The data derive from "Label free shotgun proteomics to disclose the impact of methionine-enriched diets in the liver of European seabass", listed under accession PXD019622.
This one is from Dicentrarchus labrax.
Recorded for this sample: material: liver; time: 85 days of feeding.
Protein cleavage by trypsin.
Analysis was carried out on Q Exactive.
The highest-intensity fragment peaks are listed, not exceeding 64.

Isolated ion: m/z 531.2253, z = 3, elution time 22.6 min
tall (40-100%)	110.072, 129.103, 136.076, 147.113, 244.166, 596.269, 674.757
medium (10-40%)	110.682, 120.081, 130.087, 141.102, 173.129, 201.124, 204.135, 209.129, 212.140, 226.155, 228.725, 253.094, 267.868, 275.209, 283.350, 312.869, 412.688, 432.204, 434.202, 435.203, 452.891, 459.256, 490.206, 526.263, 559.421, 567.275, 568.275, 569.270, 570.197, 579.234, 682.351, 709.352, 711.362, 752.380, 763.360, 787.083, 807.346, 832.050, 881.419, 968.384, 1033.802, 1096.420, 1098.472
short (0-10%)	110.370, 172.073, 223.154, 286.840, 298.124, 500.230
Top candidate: FRC[Carbamidomethyl]DIDC[Carbamidomethyl]EHDPK
P(correct): 90%
Modifications: carbamidomethylation on C3 and carbamidomethylation on C7
Precursor error: -0.9 ppm
Intensity explained: 43%
Bond coverage: 5 of 11
Taxon: Dicentrarchus labrax
Assigned peaks:
110.07,H immonium
120.08,F immonium
129.10,y(1)-H2O
130.09,y(1)-NH3
147.11,y(1)
226.16,y(2)-H2O
244.17,y(2)
579.23,b(4)
674.76,b(10)(2+)
807.35,b(6)
1096.42,b(8)